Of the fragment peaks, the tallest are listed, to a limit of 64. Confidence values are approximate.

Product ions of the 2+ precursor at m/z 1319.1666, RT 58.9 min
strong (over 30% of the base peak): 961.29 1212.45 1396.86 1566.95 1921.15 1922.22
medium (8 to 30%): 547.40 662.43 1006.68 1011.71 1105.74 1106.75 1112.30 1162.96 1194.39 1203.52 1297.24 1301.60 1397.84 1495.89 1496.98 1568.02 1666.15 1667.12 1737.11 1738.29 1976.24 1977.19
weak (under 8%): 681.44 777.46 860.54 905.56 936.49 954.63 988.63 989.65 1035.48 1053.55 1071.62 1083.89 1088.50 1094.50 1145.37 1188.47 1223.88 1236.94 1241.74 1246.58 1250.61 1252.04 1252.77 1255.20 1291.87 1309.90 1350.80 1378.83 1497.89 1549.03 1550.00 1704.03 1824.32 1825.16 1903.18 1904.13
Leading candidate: VDVTGGSTPSAVAVSGFVTKDDTDLAK [99%]
Mods: none
Error: +0.2 ppm
Matched intensity: 82%
Bond coverage: 19 of 26
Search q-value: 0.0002
Source protein: Precursor of the S-layer proteins (slpA, Q183M8)
Measured neutral mass: 2636.319 Da
Identified fragments:
547.40  y5
662.43  y6
777.46  y7
905.56  y8
954.63  b11-H2O
961.29  y19++
989.65  y9-NH3
1006.68  y9
1011.71  y20++
1053.55  b12-H2O
1071.62  b12
1083.89  y22++
1105.74  y10
1106.75  y10 13C
1112.30  y23++
1162.96  y24++
1203.52  y25-H2O++
1212.45  y25++
1223.88  b14-H2O
1241.74  b14
1252.77  y11
1291.87  y12-H2O
1309.90  y12
1378.83  y13-H2O
1396.86  y13
1397.84  y13 13C
1495.89  y14
1496.98  y14 13C
1549.03  y15-H2O
1566.95  y15
1568.02  y15 13C
1666.15  y16
1667.12  y16 13C
1737.11  y17
1738.29  y17 13C
1903.18  y19-H2O
1921.15  y19
1922.22  y19 13C
1976.24  b21
1977.19  b21 13C

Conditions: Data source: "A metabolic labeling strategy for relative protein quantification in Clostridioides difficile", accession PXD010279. Origin (species): Clostridioides difficile 630. Experimental condition: strain: 630Δerm; material: cells; extract: cytosolic protein fraction; medium: brain heart infusion (BHI) complex medium; time: late exponential phase; internal standard: 15N-labelled cells grown on 15N-CDCM. Proteins were proteolysed with trypsin. Data were collected with CID fragmentation on LTQ Orbitrap Velos. Fragments were measured at unit resolution, so match them within 0.5 m/z.